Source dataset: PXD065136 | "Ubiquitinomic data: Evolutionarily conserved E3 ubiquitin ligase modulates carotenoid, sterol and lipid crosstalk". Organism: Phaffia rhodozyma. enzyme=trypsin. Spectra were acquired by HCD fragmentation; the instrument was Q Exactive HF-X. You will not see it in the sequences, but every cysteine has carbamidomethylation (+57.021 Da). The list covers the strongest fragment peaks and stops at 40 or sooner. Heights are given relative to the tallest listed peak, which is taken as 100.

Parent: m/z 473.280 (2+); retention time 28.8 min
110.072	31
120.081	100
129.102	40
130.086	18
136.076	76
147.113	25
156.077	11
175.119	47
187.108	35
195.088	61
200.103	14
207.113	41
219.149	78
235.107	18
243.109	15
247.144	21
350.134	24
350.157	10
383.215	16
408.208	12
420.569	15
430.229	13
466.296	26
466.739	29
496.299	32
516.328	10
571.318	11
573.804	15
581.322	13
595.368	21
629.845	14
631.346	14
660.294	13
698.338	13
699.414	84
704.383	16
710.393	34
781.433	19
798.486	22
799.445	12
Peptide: FVLRPGEK (98%)
Calculated mass: 944.5444 Da
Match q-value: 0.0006
From protein: ubiquitinyl hydrolase 1 (A0A0F7SHM3)
Order not fixed by the main ion series: L3-R4, P5-E7
Annotated peaks: y1 at 147.113; y4 at 430.229; y6 at 699.414; y7 at 798.486; b2 at 247.144; b4 at 516.328; b7 at 799.445; y1-H2O at 129.102; y1-NH3 at 130.086; b5-H2O at 595.368; b7-H2O at 781.433; a2 at 219.149; imm. F at 120.081